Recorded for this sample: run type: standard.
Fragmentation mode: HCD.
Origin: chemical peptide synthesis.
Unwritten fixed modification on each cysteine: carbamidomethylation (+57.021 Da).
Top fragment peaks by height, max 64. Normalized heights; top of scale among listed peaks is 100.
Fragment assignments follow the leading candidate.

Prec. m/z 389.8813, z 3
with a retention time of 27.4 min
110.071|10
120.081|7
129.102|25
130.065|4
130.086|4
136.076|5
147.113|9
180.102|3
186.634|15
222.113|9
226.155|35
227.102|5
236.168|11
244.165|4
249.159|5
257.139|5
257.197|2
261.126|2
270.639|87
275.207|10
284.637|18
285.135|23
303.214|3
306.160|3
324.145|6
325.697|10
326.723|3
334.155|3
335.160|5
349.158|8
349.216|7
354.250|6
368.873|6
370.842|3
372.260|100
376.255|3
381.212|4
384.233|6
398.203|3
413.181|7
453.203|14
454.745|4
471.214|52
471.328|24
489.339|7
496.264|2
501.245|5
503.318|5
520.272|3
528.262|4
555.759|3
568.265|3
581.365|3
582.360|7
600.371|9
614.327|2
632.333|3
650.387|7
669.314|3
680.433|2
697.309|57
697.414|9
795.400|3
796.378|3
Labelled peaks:
* 147.113 = y1
* 275.207 = y2
* 372.260 = y3
* 186.634 = y3²⁺
* 471.328 = y4
* 236.168 = y4²⁺
* 600.371 = y5
* 349.216 = y6²⁺
* 285.135 = b2
* 471.214 = b3
* 568.265 = b4
* 284.637 = b4²⁺
* 697.309 = b5
* 349.158 = b5²⁺
* 796.378 = b6
* 129.102 = y1-H2O
* 130.086 = y1-NH3
* 257.197 = y2-H2O
* 354.250 = y3-H2O
* 582.360 = y5-H2O
* 453.203 = b3-H2O
* 227.102 = b3-H2O²⁺
* 257.139 = a2
* 669.314 = a5
* 226.155 = int PK
* 306.160 = int FW-CO
* 334.155 = int FW
* 413.181 = int WPE
* 110.071 = H immonium
* 120.081 = F immonium
Proposed peptide: HFWPEVPKK
Confidence in the match: confident, 99%
Not ruled out: none
Elemental formula: C58H82N14O12
Theoretical neutral mass: 1166.6237 Da
Precursor error: -1.4 ppm
Share of listed intensity explained: 68%
Order taken from the database: H1-F2